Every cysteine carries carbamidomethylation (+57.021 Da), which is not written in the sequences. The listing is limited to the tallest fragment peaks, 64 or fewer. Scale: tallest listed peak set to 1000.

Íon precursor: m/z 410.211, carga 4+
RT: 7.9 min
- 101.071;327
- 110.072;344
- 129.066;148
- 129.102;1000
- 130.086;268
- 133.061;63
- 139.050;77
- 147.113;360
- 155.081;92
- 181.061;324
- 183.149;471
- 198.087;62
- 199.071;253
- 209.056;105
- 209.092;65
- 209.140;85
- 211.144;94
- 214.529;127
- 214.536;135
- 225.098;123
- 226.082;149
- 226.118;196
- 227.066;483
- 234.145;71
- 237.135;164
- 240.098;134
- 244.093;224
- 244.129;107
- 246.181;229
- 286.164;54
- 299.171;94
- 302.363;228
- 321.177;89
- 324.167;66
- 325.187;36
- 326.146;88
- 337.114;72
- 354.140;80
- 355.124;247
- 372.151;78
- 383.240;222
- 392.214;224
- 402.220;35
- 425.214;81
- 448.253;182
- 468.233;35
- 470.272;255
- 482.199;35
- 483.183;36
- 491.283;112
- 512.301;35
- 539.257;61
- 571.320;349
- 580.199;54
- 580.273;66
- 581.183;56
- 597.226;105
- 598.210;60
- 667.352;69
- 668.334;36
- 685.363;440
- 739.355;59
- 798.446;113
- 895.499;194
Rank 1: QDQQDKPINTSHVK (confidence 99%)
Elemental formula: C68H112N22O25
Monoisotopic mass: 1636.8169 Da
Intensity explained: 72%
Bond coverage: 11 of 13
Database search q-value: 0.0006
Measured neutral mass: 1636.815 Da
Residues the ladder does not order: Q1-D2, Q4-D5
Annotated peaks:
  101.071 a1
  110.072 H immonium
  129.102 y1-H2O
  130.086 y1-NH3
  147.113 y1
  183.149 internal PI-CO
  209.140 internal HV-CO
  211.144 internal PI
  225.098 internal SH
  226.082 b2-H2O
  227.066 b2-NH3
  237.135 internal HV
  244.093 b2
  244.129 internal DK
  246.181 y2
  286.164 y5^2
  299.171 y8^3
  324.167 internal SHV
  325.187 internal PIN
  326.146 internal TSH
  354.140 b3-H2O
  355.124 b3-NH3
  372.151 b3
  383.240 y3
  425.214 internal TSHV
  448.253 y8^2
  468.233 b8-H2O^2
  470.272 y4
  482.199 b4-H2O
  483.183 b4-NH3
  512.301 y9^2
  571.320 y5
  597.226 b5-H2O
  598.210 b5-NH3
  667.352 y6-H2O
  668.334 y6-NH3
  685.363 y6
  798.446 y7
  895.499 y8

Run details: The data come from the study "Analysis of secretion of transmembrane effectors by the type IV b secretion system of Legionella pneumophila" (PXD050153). Species: Legionella pneumophila. Proteolysis was carried out with trypsin. Recorded with HCD fragmentation (instrument: Q Exactive).